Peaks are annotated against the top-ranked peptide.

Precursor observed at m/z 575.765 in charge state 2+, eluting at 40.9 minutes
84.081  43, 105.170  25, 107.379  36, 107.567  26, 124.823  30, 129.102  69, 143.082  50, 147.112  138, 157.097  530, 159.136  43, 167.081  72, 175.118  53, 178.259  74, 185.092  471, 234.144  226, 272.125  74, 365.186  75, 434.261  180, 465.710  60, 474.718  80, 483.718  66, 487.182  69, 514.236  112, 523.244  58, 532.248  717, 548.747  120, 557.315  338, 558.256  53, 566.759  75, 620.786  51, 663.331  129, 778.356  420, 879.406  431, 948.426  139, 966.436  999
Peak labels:
ion	m/z
y1 +K	147.11
y2 +S	234.14
y4 +SI	434.26
y6 +ND	663.33
y7 +D	778.36
y8 +T	879.41
y9 +S	966.44
y9++	483.72
y10++ +P	532.25
b2 +SP	185.09
b3 +S	272.13
y1-H2O	129.10
y9-H2O	948.43
y9-H2O++	474.72
y10-H2O++	523.24
b2-H2O	167.08
a2	157.10
p-H2O++	566.76
K-NH3 immonium	84.08
Candidates:
* SPSTDNDSISK	near certain, 99%
Chemical formula: C45H75N13O22
Calculated mass: 1149.5150 Da
Share of listed intensity explained: 80%
Bond coverage: 8 of 10
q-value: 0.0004

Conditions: Sample conditions: organism: Saccharomyces cerevisiae. Proteins were subjected to digestion with trypsin. Fragmentation mode: HCD.